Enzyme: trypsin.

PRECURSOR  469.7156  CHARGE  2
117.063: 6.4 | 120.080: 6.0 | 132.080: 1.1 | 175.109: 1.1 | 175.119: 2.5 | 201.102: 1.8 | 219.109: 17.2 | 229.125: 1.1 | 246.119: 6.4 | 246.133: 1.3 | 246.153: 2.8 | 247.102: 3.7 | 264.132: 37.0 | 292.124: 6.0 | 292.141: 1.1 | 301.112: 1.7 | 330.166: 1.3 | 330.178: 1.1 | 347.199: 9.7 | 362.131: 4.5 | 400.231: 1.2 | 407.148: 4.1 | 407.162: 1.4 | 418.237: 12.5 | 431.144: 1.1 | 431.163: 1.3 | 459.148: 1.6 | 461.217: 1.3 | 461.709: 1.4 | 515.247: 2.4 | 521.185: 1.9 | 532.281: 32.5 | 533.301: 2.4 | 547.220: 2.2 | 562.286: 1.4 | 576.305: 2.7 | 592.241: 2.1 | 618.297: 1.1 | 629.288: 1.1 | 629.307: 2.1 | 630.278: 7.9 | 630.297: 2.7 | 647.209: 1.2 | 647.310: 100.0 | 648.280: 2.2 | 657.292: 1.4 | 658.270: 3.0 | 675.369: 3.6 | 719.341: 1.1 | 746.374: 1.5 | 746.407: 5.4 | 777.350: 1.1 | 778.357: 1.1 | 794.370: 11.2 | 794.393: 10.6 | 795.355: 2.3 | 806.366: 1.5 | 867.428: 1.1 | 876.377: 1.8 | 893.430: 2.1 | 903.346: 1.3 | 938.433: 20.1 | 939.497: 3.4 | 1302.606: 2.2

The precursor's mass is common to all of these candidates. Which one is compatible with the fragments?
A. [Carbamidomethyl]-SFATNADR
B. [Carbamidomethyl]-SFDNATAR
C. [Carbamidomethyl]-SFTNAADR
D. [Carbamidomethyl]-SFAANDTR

Choose B, [Carbamidomethyl]-SFDNATAR. Matched b and y ions per candidate: 4 for A, 10 for B, 4 for C and 4 for D.

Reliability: fairly high, 85%
Annotation: 175.119 y1+ +R, 246.153 y2+ +A, 347.199 y3+ +T, 418.237 y4+ +A, 532.281 y5+ +N, 647.310 y6+ +D, 794.370 y7+ +F, 292.124 b2+ +[Carbamidomethyl]-SF, 407.162 b3+ +D, 521.185 b4+ +N, 592.241 b5+ +A, 229.125 y2-NH3+, 330.178 y3-NH3+, 400.231 y4-H2O+, 515.247 y5-NH3+, 629.307 y6-H2O+, 630.278 y6-NH3+, 777.350 y7-NH3+, 117.063 a1+, 264.132 a2+, 301.112 internal DNA, 120.080 Imm-F, 778.357 y7-NH3+ M+1